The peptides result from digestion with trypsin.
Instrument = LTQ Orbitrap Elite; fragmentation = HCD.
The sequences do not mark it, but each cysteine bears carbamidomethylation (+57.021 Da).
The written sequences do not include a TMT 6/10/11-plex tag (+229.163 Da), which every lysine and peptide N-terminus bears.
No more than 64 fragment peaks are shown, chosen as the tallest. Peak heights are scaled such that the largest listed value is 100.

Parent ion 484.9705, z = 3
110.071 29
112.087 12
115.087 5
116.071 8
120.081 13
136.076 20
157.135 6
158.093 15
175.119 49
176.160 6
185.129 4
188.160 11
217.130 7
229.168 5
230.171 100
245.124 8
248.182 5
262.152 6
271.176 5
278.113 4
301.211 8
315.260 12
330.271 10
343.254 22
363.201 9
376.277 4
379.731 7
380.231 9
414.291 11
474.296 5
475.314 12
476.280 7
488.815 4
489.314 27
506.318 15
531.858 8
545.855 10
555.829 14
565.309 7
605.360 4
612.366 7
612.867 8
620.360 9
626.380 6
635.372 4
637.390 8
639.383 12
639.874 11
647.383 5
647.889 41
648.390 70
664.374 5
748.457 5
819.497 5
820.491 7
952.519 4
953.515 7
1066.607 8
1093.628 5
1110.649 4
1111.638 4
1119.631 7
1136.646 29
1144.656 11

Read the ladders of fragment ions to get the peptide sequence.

Neutral precursor mass: 1451.890 Da, from m/z 484.9705 at charge 3+.

y ions: C-terminus first, starting mass water plus a proton (19.018):
y1 175.119: +156.101 = R
y2 262.152: +87.033 = S
y3 363.201: +101.049 = T
y4 476.280: +113.079 = L/I
y ion 1110.649: +634.369 = an unread stretch
From: last y ion; to: whole peptide (MH+); difference: 342.25 = L/I with the terminal +229.16

Reading the b ions from the N-terminus, with a proton (1.007) as the start:
b1 343.254: +342.247 = L/I with the terminal +229.16
b2 506.318: +163.064 = Y
b3 620.360: +114.042 = N

From b 620.360, y 476.280 and the neutral mass: 357.26 = K(+229.16)

It matches LYNKITSR, which is 1451.887 Da by calculation. The ladders do not distinguish L from I.

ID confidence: confident
Assigned peaks: 112.087 is imm R-NH3; 136.076 is imm Y; 158.093 is y1-NH3; 175.119 is y1; 230.171 is intact tag; 245.124 is y2-NH3; 262.152 is y2; 315.260 is a1; 343.254 is b1; 363.201 is y3; 474.296 is y6²⁺; 476.280 is y4; 489.314 is b4²⁺; 506.318 is b2; 545.855 is b5²⁺; 555.829 is y7²⁺; 620.360 is b3; 635.372 is int(YNK); 748.457 is int(YNKI); 1093.628 is y7-NH3; 1110.649 is y7